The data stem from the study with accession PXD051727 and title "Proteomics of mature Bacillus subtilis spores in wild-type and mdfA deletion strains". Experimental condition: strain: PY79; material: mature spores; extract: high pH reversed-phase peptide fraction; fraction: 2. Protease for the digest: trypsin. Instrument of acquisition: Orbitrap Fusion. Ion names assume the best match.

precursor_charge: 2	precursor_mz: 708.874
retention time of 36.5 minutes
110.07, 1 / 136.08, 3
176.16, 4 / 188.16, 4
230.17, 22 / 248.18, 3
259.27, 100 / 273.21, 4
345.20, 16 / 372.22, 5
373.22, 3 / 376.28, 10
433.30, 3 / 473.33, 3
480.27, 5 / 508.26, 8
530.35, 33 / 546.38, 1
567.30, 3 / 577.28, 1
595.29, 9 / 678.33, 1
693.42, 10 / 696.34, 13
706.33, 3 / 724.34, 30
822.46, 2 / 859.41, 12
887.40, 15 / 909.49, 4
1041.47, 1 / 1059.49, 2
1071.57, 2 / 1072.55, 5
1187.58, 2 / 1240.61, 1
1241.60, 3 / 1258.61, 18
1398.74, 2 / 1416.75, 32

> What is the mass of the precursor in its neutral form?
1415.733 Da = 2 × (m/z − 1.00728).

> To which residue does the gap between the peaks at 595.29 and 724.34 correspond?
Observed difference: 129.05. Matching residue: glutamate (E). Residue mass: 129.04.

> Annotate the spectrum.
376.28 = y1, 433.30 = y2, 530.35 = y3, 693.42 = y4, 822.46 = y5, 909.49 = y6, 1072.55 = y7, 345.20 = b1, 508.26 = b2, 595.29 = b3, 724.34 = b4, 887.40 = b5, 1041.47 = b7, 577.28 = b3-H2O, 706.33 = b4-H2O, 480.27 = a2, 567.30 = a3, 696.34 = a4, 859.41 = a5, 1416.75 = precursor, 136.08 = Y immonium, 230.17 = whole tag

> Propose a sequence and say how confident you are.
[TMT6plex]-DYSEYPGK[TMT6plex]
How sure: near certain, 99%